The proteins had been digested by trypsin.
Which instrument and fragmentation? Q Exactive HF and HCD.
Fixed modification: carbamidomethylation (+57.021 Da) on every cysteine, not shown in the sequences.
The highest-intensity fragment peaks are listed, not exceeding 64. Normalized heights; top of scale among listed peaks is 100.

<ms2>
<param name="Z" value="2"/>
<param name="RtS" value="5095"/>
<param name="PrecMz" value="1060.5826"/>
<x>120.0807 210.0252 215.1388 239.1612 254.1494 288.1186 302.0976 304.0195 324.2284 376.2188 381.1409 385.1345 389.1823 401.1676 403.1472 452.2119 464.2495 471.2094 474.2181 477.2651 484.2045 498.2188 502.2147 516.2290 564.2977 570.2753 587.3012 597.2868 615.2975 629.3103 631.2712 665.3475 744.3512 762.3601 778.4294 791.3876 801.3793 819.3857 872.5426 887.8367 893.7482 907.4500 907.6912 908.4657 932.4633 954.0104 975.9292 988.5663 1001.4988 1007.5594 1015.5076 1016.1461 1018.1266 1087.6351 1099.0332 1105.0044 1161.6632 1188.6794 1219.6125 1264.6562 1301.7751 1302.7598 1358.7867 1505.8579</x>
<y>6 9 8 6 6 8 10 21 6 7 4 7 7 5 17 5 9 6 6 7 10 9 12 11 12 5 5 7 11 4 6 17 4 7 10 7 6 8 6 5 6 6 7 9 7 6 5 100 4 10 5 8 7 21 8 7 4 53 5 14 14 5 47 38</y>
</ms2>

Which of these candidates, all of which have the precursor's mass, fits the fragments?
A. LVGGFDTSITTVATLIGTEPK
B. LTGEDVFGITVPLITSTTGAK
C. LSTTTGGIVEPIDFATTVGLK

LTGEDVFGITVPLITSTTGAK (B).

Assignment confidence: 0.99
Interpreted peaks:
- 120.0807: imm F
- 215.1388: b2
- 254.1494: b3-H2O
- 288.1186: int TGE
- 302.0976: int GED
- 324.2284: int PLI
- 376.2188: y4
- 401.1676: int GEDV
- 403.1472: int TGED
- 477.2651: y5
- 498.2188: b5-H2O
- 516.2290: b5
- 564.2977: y6
- 587.3012: a6
- 597.2868: b6-H2O
- 615.2975: b6
- 665.3475: y7
- 744.3512: b7-H2O
- 762.3601: b7
- 778.4294: y8
- 791.3876: a8
- 801.3793: b8-H2O
- 819.3857: b8
- 932.4633: b9
- 988.5663: y10
- 1015.5076: b10-H2O
- 1087.6351: y11
- 1188.6794: y12
- 1301.7751: y13
- 1358.7867: y14
- 1505.8579: y15